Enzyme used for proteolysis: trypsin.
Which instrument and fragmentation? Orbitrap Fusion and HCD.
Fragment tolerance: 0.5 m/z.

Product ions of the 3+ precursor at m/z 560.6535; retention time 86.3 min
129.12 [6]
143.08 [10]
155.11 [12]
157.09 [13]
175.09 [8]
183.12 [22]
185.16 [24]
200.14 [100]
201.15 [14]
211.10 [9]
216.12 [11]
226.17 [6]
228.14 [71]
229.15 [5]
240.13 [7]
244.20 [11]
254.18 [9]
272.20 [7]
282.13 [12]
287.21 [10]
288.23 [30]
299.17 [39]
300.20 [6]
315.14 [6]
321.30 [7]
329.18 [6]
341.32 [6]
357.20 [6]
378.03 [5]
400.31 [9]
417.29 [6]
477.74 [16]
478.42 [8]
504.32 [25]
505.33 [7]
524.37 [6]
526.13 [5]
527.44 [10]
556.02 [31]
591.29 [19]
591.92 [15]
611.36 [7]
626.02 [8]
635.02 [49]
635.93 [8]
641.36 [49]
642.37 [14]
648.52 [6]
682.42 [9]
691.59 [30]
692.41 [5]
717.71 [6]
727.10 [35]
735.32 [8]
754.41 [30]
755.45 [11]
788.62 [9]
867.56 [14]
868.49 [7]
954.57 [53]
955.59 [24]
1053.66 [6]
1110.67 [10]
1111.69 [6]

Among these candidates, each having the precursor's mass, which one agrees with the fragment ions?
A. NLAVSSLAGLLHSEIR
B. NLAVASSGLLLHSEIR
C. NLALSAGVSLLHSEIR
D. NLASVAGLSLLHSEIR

Option C: NLALSAGVSLLHSEIR.

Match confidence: 99%
Peak identities: 157.09: y1-H2O; 175.09: y1; 200.14: a2; 211.10: b2-NH3; 228.14: b2; 282.13: b3-NH3; 288.23: y2; 299.17: b3; 321.30: y5^2; 400.31: y3-NH3; 417.29: y3; 477.74: y8^2; 504.32: y4; 505.33: y4 isotope; 527.44: y9^2; 556.02: y10^2; 591.29: y11^2; 626.02: y12-H2O^2; 635.02: y12^2; 641.36: y5; 642.37: y5 isotope; 682.42: y13-H2O^2; 691.59: y13^2; 727.10: y14^2; 754.41: y6; 755.45: y6 isotope; 867.56: y7; 868.49: y7 isotope; 954.57: y8; 955.59: y8 isotope; 1053.66: y9; 1110.67: y10; 1111.69: y10 isotope